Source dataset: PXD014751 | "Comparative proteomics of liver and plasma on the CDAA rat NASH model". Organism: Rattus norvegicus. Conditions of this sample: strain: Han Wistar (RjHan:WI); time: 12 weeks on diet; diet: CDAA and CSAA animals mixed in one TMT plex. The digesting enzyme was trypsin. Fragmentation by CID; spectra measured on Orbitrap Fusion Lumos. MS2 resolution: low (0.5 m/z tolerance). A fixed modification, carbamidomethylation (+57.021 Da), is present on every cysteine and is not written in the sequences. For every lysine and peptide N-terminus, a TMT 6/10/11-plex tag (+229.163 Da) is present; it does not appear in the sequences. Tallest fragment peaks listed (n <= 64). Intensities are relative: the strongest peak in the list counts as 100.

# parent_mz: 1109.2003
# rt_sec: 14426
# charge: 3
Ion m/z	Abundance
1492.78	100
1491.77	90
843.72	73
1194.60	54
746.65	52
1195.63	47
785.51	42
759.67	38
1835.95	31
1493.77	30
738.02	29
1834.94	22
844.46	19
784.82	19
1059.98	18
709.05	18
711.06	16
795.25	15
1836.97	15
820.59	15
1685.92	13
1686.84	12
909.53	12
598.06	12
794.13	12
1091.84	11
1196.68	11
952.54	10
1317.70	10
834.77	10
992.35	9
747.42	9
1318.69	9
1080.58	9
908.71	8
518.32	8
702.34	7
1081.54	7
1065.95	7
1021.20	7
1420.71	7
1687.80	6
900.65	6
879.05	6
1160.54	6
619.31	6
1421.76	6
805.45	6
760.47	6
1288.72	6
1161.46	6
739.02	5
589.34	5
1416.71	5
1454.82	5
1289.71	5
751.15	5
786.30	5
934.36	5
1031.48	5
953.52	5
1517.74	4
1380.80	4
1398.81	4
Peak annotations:
598.06 → b7++
619.31 → b3
711.06 → b9++
746.65 → b10++
795.25 → b11++
805.45 → b4
843.72 → b12++
952.54 → b5
953.52 → b5 iso1
1080.58 → b6
1081.54 → b6 iso1
1194.60 → b7
1195.63 → b7 iso1
1317.70 → y11
1318.69 → y11 iso1
1420.71 → b9
1421.76 → b9 iso1
1491.77 → b10
1492.78 → b10 iso1
1685.92 → b12
1686.84 → b12 iso1
1834.94 → y16
1835.95 → y16 iso1
Candidate: FIEWM(+15.99)QNPEAPPPPEPTWEEQQTSVL, 90%
Mods: oxidation on M5
Formula: C149[13C]4H222N33[15N]O47S
Mass error: -1.8 ppm
Matched intensity: 57%
Organism: Rattus norvegicus
Precursor neutral mass: 3324.579 Da
Residues the ladder does not order: F1-E3, P8-E9, P13-E15, P16-L26